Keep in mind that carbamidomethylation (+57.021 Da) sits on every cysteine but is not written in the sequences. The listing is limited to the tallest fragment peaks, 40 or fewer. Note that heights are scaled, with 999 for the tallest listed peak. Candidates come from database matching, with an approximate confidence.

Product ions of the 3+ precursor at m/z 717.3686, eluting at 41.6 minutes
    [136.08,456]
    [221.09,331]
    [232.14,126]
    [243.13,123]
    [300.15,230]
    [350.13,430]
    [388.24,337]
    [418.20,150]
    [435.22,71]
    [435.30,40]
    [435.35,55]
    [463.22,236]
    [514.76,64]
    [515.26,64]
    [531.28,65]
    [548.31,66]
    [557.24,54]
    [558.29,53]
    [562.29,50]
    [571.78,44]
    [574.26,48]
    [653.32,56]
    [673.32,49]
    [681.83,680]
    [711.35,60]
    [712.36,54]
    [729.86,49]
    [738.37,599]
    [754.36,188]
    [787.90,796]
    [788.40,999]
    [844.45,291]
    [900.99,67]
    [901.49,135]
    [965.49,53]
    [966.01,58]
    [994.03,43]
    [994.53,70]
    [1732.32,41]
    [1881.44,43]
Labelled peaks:
y(2) 232.14
y(3) 388.24
y(10)²⁺ 514.76
y(11)²⁺ 571.78
y(12)²⁺ 653.32
y(13)²⁺ 681.83
y(14)²⁺ 738.37
y(15)²⁺ 787.90
y(16)²⁺ 844.45
y(17)²⁺ 900.99
y(19)²⁺ 994.03
b(2) 221.09
b(3) 350.13
b(4) 463.22
y(4)-H2O²⁺ 243.13
y(7)-NH3 754.36
b(5)-H2O 558.29
a(4) 435.22
internal GEL 300.15
Y immonium 136.08
y(10)²⁺ M+1 515.26
y(15)²⁺ M+1 788.40
y(17)²⁺ M+1 901.49
y(19)²⁺ M+1 994.53
Putative peptide: YGELIVLGYNGSLPNGDRGR [confident]
Calculated mass: 2149.0916 Da
Explained intensity: 87%
Bonds covered: 12 of 19
Precursor neutral mass: 2149.084 Da
Order not shown by the fragments: G11-D17, G19-R20

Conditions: The material is from Homo sapiens. Enzymatic digestion was performed using trypsin. Fragmentation = HCD.